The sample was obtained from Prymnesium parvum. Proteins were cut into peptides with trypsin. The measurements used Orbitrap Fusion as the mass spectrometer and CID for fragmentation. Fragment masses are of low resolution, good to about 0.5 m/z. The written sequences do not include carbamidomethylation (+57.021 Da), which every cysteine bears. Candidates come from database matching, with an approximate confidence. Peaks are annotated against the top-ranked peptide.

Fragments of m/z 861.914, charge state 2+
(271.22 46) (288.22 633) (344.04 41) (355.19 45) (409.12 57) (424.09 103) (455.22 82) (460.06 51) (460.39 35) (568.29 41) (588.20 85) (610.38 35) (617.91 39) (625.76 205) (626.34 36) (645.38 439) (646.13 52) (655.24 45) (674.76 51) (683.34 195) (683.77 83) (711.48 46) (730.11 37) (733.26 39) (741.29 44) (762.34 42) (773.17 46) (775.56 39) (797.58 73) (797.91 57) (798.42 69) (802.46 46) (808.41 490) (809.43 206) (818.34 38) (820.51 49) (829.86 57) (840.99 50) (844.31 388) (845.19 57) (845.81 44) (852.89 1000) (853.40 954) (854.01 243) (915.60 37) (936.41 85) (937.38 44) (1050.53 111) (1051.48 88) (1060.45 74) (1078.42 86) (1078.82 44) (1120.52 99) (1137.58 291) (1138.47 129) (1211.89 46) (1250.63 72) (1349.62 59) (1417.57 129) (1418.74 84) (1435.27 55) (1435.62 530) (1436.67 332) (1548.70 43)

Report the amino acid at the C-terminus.
Arginine, R.

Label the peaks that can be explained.
288.22 = y2 +LR | 460.39 = y4 +GD | 588.20 = y5 +Q | 645.38 = y6 +G | 808.41 = y7 +Y | 936.41 = y8 +K | 1050.53 = y9 +N | 1137.58 = y10 +S | 1250.63 = y11 +L | 625.76 = y11^2+ | 683.34 = y12^2+ +D | 797.58 = y14^2+ +LD | 1078.42 = b9 | 1435.62 = b13 | 1548.70 = b14 +L | 271.22 = y2-17 | 1120.52 = y10-17 | 455.22 = b4-18 | 568.29 = b5-18 | 655.24 = b6-18 | 1060.45 = b9-18 | 1417.57 = b13-18 | 852.89 = prec-18^2+ | 809.43 = y7 isotope | 937.38 = y8 isotope | 1051.48 = y9 isotope | 1138.47 = y10 isotope | 1418.74 = b13-18 isotope | 1436.67 = b13 isotope

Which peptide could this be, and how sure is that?
ELDDLSNKYGQGDLR, 0.99

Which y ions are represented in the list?
y2, y4, y5, y6, y7, y8, y9, y10, y11, y12 and y14.

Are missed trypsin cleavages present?
Uncut after K8; total 1.

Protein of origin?
Assimilatory sulfite reductase (ferredoxin) (AB1Y20_008650, A0AB34IV53), residues 159 to 173.